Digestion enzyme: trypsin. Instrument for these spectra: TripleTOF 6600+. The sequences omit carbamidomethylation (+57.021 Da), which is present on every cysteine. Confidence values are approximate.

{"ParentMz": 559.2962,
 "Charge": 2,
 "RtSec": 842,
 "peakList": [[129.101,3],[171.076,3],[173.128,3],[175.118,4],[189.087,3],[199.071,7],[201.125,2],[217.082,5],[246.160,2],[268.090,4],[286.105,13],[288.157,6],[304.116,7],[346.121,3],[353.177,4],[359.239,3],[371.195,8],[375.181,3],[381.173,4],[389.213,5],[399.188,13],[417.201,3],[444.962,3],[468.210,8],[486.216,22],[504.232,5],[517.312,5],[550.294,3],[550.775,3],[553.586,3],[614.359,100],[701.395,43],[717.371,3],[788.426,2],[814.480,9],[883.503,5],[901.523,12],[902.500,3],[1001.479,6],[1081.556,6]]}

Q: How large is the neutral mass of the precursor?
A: The value is 1116.578 Da, the product of (m/z − 1.00728) and 2.

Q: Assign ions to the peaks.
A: 614.359: y(6), 701.395: y(7), 486.216: b(5)-H2O, 286.105: b(3)-H2O, 399.188: b(4)-H2O, 901.523: y(9), 814.480: y(8), 304.116: b(3), 199.071: b(2)-H2O, 288.157: internal SSL, 504.232: b(5), 217.082: b(2), 517.312: y(5), 883.503: y(9)-H2O, 175.118: y(1), 189.087: a(2), 417.201: b(4), 550.294: prec-H2O²⁺, 173.128: internal SL-CO, 359.239: y(3), 550.775: prec-NH3²⁺, 201.125: internal SL, 246.160: y(2)

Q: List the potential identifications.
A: ESSLSPSALAR
Assignment confidence: 99%

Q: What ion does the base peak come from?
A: At m/z 614.359 the ion is y(6), which denotes the last 6 residues (PSALAR), charge 1+.

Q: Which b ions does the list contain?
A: b2, b3, b4 and b5.

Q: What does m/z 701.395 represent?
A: Ion y(7) is the peak at m/z 701.395: the last 7 residues (SPSALAR), charge 1+.

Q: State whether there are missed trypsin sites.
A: Missed cleavages: none.